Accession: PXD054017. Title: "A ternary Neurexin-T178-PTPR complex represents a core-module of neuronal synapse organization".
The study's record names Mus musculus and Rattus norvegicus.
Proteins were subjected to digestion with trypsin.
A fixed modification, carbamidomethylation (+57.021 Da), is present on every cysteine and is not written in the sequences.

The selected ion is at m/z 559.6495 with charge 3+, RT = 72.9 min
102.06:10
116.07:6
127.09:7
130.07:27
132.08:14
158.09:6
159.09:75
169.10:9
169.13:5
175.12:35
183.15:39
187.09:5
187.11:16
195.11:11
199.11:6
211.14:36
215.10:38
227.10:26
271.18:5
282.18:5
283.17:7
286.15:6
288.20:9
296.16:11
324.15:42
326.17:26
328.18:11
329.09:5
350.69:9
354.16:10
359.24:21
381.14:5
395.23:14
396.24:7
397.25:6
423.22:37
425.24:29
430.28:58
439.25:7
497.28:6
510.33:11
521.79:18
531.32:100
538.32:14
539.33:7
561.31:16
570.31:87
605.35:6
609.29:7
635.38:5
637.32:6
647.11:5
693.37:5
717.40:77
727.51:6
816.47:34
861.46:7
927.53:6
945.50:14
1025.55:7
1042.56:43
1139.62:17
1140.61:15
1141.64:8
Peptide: VDLPLPPEVWTAALR
Confidence: 99%
Competing matches: nothing close
Monoisotopic mass: 1675.9297 Da; Mass error: -1.8 ppm; Matched intensity: 82%; Observed mass: 1675.927 Da; Residues the ladder does not order: V1-D2
Fragment assignments:
102.06 → immonium E
158.09 → y(1)-NH3
159.09 → immonium W
175.12 → y(1)
183.15 → int LP-CO
187.11 → a(2)
195.11 → int PP
199.11 → int PE-CO
211.14 → int LP
215.10 → b(2)
227.10 → int PE
271.18 → y(2)-NH3
286.15 → int VW
288.20 → y(2)
324.15 → int PPE
326.17 → int DLP
328.18 → b(3)
350.69 → y(6)-NH3^2+
359.24 → y(3)
423.22 → int PPEV
425.24 → b(4)
430.28 → y(4)
439.25 → int DLPL
510.33 → a(5)
521.79 → y(9)^2+
531.32 → y(5)
538.32 → b(5)
561.31 → y(10)-H2O^2+
570.31 → y(10)^2+
635.38 → b(6)
717.40 → y(6)
816.47 → y(7)
861.46 → b(8)
945.50 → y(8)
1025.55 → y(9)-NH3
1042.56 → y(9)
1139.62 → y(10)